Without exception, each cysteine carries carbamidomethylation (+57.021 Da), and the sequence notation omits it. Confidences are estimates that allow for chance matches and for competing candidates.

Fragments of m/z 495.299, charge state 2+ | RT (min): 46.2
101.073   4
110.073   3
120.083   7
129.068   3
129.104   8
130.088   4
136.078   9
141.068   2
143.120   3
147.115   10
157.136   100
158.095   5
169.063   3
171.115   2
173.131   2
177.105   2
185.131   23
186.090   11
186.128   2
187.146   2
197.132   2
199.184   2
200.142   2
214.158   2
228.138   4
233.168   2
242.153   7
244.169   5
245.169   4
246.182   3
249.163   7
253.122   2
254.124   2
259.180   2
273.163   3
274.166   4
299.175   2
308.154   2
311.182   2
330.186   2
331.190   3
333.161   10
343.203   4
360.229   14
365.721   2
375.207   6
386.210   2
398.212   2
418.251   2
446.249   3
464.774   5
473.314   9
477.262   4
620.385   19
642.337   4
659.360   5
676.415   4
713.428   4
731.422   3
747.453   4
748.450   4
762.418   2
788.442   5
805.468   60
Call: AIGQFINVK
P(correct): 0.99
Modified residues: none; Formula: C46H76N12O12; Theoretical neutral mass: 988.5706 Da; Share of listed intensity explained: 75%; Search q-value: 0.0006; From protein: Ribosome maturation factor RimP (rimP, A0A1D2L8M6); Location: 95-103; Protein's organism: Brochothrix thermosphacta; Measured neutral mass: 988.583 Da
Ions assigned:
101.073   4 (immonium Q)
110.073   3 (n/a)
120.083   7 (immonium F)
129.068   3 (n/a)
129.104   8 (y1-H2O+)
130.088   4 (y1-NH3+)
136.078   9 (n/a)
141.068   2 (n/a)
143.120   3 (int. IG-CO)
147.115   10 (y1+)
157.136   100 (a2+)
158.095   5 (int. GQ-CO)
169.063   3 (n/a)
171.115   2 (int. IG)
173.131   2 (n/a)
177.105   2 (n/a)
185.131   23 (b2+)
186.090   11 (int. GQ)
186.128   2 (n/a)
187.146   2 (n/a)
197.132   2 (n/a)
199.184   2 (n/a)
200.142   2 (int. IN-CO)
214.158   2 (a3+)
228.138   4 (int. IN)
233.168   2 (n/a)
242.153   7 (b3+)
244.169   5 (n/a)
245.169   4 (n/a)
246.182   3 (y2+)
249.163   7 (n/a)
253.122   2 (n/a)
254.124   2 (n/a)
259.180   2 (n/a)
273.163   3 (n/a)
274.166   4 (n/a)
299.175   2 (int. IGQ)
308.154   2 (n/a)
311.182   2 (n/a)
330.186   2 (n/a)
331.190   3 (n/a)
333.161   10 (int. GQF)
343.203   4 (y3-NH3+)
360.229   14 (y3+)
365.721   2 (n/a)
375.207   6 (int. FIN)
386.210   2 (n/a)
398.212   2 (n/a)
418.251   2 (n/a)
446.249   3 (int. IGQF)
464.774   5 (n/a)
473.314   9 (y4+)
477.262   4 (n/a)
620.385   19 (y5+)
642.337   4 (n/a)
659.360   5 (n/a)
676.415   4 (n/a)
713.428   4 (n/a)
731.422   3 (y6-NH3+)
747.453   4 (n/a)
748.450   4 (y6+)
762.418   2 (n/a)
788.442   5 (y7-NH3+)
805.468   60 (y7+)

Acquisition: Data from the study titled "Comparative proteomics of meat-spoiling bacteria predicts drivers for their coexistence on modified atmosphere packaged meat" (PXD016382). The sample: material: bacterial cells; medium: meat simulation medium; time: exponential growth phase. Protease for the digest: trypsin. Acquired on Q Exactive HF-X with HCD.